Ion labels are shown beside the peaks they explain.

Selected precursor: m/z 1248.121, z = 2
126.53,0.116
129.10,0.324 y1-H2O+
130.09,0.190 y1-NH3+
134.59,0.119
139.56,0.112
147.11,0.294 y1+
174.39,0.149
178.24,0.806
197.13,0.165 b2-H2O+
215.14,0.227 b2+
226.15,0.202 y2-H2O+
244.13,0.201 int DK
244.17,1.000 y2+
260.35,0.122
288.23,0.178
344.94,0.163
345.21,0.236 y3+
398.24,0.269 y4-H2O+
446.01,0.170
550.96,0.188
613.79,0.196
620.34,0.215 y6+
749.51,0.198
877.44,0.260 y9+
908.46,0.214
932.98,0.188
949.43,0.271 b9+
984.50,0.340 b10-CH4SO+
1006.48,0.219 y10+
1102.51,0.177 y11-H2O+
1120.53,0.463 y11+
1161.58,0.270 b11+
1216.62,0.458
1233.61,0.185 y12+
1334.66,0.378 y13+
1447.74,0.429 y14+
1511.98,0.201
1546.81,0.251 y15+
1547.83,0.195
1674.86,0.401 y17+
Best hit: ITESM(+15.99)DKGAVITLNEGGE(+14.02)GFATPK
Posterior probability: 0.85
PTMs: oxidation on M5 and methylation on E18
Formula: C107H175N27O39S
Bonds covered: 13 of 23
Precursor neutral mass: 2494.227 Da
Order not fixed by the main ion series: I1-T2, E3-K7, G8-A9, G16-E18, G19-A21

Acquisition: Species: Prevotella intermedia ATCC 25611 = DSM 20706. Digestion: trypsin. Source instrument: Orbitrap Fusion Lumos.